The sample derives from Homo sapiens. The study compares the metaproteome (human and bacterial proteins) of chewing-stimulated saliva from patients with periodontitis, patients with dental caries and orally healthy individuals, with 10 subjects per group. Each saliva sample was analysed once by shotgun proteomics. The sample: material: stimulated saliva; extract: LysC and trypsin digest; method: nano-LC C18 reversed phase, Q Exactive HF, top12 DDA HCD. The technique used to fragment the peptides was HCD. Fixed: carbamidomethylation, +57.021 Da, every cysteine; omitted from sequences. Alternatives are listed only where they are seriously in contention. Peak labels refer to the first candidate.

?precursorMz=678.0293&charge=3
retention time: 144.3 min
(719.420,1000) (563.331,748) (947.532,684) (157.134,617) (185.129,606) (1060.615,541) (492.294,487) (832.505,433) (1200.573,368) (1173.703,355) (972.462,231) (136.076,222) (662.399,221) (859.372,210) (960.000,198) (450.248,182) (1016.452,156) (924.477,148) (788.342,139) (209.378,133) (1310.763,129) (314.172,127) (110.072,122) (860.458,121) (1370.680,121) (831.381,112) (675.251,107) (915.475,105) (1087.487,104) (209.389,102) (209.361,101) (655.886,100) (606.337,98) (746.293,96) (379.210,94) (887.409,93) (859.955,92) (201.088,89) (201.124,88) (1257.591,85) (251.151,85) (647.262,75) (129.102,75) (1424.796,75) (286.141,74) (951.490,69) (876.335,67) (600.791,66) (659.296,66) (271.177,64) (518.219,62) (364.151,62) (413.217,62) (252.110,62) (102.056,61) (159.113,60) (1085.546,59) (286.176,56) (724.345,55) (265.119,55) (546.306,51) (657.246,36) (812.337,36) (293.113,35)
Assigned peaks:
719.420	y7
563.331	y5
947.532	y9
157.134	a2
185.129	b2
1060.615	y10
492.294	y4
832.505	y8
1200.573	b10
1173.703	y11
972.462	b8
136.076	imm. Y
662.399	y6
859.372	b7
960.000	y17^2
924.477	y16^2
1310.763	y12
314.172	b3
110.072	imm. H
860.458	y15^2 13C
1370.680	b12
831.381	a7
915.475	y16-H2O^2
655.886	y12^2
859.955	y15^2
201.088	internal-AE
251.151	internal-HL
1424.796	y13
286.141	internal-DIG
951.490	y17-NH3^2
600.791	b10^2
271.177	y2-NH3
364.151	internal-AEY
252.110	internal-NH
102.056	imm. E
1085.546	b9
286.176	a3
265.119	internal-EY-CO
546.306	y5-NH3
293.113	internal-EY
Proposed peptide: IAEYMNHLIDIGVAGFRI
Certainty: about even, 50%
Also possible: IAEYMNHLIDIGVAGFRL (about even, 50%)
These differ only by I and L, which have the same mass.